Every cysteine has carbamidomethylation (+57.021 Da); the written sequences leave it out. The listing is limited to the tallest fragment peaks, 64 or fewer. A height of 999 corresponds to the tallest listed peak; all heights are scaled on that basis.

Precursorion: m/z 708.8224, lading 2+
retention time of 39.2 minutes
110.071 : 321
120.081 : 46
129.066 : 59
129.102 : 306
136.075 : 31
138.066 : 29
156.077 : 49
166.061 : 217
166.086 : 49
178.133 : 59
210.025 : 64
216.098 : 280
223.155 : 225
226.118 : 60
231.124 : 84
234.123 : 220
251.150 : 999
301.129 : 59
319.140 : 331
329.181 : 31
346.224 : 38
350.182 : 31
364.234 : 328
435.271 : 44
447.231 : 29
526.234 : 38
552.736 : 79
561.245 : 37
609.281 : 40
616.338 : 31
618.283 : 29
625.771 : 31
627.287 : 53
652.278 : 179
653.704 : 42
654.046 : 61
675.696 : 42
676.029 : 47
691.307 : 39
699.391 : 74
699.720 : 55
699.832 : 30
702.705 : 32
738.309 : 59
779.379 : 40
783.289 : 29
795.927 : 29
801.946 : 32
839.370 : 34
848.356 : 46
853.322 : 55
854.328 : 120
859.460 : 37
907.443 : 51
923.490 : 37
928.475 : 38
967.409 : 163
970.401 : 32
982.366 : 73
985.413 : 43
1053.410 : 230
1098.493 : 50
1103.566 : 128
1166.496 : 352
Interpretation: LHLAEDCMKHY
ID confidence: 0.99
Modifications: only the fixed ones; Formula: C61H93N17O18S2; Share of listed intensity explained: 54%; Bonds covered: 10 of 10; Measured neutral mass: 1415.630 Da; Specificity: one end was not made by the enzyme; Residues whose order the peaks leave open: none
Fragment ions: 110.071 imm. H, 136.075 imm. Y, 223.155 a2, 251.150 b2, 301.129 y2-H2O, 319.140 y2, 346.224 b3-H2O, 364.234 b3, 435.271 b4, 447.231 y3, 561.245 y4-NH3, 609.281 b10-H2O++, 618.283 b10++, 652.278 y10++, 738.309 y5, 839.370 b7, 853.322 y6, 970.401 b8, 982.366 y7, 1053.410 y8, 1098.493 b9, 1166.496 y9

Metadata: The sample comes from Homo sapiens. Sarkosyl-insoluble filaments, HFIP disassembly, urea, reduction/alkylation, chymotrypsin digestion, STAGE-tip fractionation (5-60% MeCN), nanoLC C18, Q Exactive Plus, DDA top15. Recorded for this sample: material: prefrontal cortex, sarkosyl-insoluble filament extract; clinical group: FTLD-TDP type C; extract: sarkosyl-insoluble, chymotrypsin digest; fraction: 3. The digest was prepared with chymotrypsin. Acquisition details: instrument Q Exactive Plus, fragmentation HCD.